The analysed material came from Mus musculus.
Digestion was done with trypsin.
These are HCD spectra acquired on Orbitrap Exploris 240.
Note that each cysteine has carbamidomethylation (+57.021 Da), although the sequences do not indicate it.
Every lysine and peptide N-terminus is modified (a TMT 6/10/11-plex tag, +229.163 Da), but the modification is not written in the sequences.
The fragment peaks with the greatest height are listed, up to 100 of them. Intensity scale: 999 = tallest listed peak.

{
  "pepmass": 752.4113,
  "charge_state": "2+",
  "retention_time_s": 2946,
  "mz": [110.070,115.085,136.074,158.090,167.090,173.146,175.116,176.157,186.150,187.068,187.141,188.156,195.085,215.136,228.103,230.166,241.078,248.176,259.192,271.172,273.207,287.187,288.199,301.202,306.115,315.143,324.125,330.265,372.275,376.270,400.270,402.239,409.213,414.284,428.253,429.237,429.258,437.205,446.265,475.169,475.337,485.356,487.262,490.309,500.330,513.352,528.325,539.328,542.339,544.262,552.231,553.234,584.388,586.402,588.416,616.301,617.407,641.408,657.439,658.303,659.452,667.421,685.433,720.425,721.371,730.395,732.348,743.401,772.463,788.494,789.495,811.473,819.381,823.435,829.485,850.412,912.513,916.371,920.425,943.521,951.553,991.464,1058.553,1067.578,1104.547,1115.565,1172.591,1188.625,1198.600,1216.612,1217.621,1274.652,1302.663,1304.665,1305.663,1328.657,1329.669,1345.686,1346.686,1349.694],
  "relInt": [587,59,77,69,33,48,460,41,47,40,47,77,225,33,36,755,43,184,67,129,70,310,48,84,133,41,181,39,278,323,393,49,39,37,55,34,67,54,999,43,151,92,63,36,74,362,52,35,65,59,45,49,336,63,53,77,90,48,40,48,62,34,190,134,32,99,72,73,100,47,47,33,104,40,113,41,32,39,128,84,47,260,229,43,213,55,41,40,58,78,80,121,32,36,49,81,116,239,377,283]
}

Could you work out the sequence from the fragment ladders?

The 2+ precursor at m/z 752.4113 corresponds to a neutral mass of 1502.808 Da.

y ladder, read from the C-terminal end, beginning with water plus a proton (19.018):
y1 175.116: +156.098 = R
y2 288.199: +113.083 = L/I
y4 446.265: +158.066 = a gap, perhaps A + S, or G + T
y ion 732.348: +286.083 = an open gap
y ion 819.381: +87.033 = S
y ion 920.425: +101.044 = T
y ion 991.464: +71.039 = A
y ion 1104.547: +113.083 = L/I
y ion 1217.621: +113.074 = L/I
Gap from the last y ion to MH+: 286.19 = G with the terminal +229.16

b-ion series, N-terminus onward, starting at 1.007 (a proton):
b1 287.187: +286.180 = G with the terminal +229.16
b2 400.270: +113.083 = L/I
b3 513.352: +113.082 = L/I
b4 584.388: +71.036 = A
b5 685.433: +101.045 = T
b6 772.463: +87.030 = S
b7 829.485: +57.022 = G
b8 943.521: +114.036 = N
b9 1058.553: +115.032 = D
b10 1115.565: +57.012 = G
b11 1216.612: +101.047 = T
From the final b ion to the full peptide (MH+, water subtracted): 269.19 = a gap, perhaps L/I + R

It matches GLLATSGNDGTIR, which is 1502.826 Da by calculation. The ladders do not distinguish L from I.

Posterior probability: 0.99
Matched peaks: y4 at 446.265, whole tag at 230.166, y1 at 175.116, b2 at 400.270, b3 at 513.352, b4 at 584.388, b1 at 287.187, a2 at 372.275, y10 at 991.464, b9 at 1058.553, y11 at 1104.547, b5 at 685.433, y2-NH3 at 271.172, y9 at 920.425, b7 at 829.485, y8 at 819.381, b6 at 772.463, a3 at 485.356, b8 at 943.521, y12 at 1217.621, b11 at 1216.612, parent-H2O^2 at 743.401, y7 at 732.348, y1-NH3 at 158.090, a1 at 259.192, y5-NH3 at 544.262, b11-H2O at 1198.600, b10 at 1115.565, y4-H2O at 428.253, y2 at 288.199, y6-NH3 at 658.303, int TI-CO at 187.141, a5 at 657.439, a11 at 1188.625, y4-NH3 at 429.237, b5-H2O at 667.421, int TI at 215.136, b7-H2O at 811.473